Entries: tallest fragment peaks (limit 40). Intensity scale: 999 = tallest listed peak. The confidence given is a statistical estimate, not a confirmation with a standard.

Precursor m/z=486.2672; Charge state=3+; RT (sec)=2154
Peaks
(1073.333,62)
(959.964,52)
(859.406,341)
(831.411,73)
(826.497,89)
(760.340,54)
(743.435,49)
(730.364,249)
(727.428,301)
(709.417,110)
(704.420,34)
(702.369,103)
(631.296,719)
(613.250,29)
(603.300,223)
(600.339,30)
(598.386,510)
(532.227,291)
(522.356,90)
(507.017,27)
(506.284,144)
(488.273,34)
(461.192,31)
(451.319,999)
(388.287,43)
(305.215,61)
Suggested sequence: SRGC[Carbamidomethyl]AVVEFK[TMTpro] - confident, 99%
Modifications: carbamidomethylation on C4 and a TMTpro tag on K10
Molecular formula: C57[13C]7H106N16[15N]2O18S
Calculated monoisotopic mass: 1455.7829 Da
Precursor error: -2.1 ppm
Intensity explained: 86%
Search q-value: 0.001
Protein: Heterogeneous nuclear ribonucleoprotein M (HNRNPM, P52272)
Taxon: Homo sapiens
Annotation:
- 305.215: tag ion
- 451.319: y1
- 461.192: b4
- 532.227: b5
- 598.386: y2
- 603.300: a6
- 631.296: b6
- 702.369: a7
- 709.417: y3-H2O
- 727.428: y3
- 730.364: b7
- 826.497: y4
- 831.411: a8
- 859.406: b8

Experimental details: The origin of the sample is Homo sapiens. Experimental condition: run type: fraction series; extract: whole proteome (no phospho-enrichment); tmt channels: vehicle (DMSO) or ALK inhibitor (AL1), monoculture or coculture with fibroblasts, 4 replicates each; fraction: 10. Enzyme used for proteolysis: trypsin. Recorded on Q Exactive.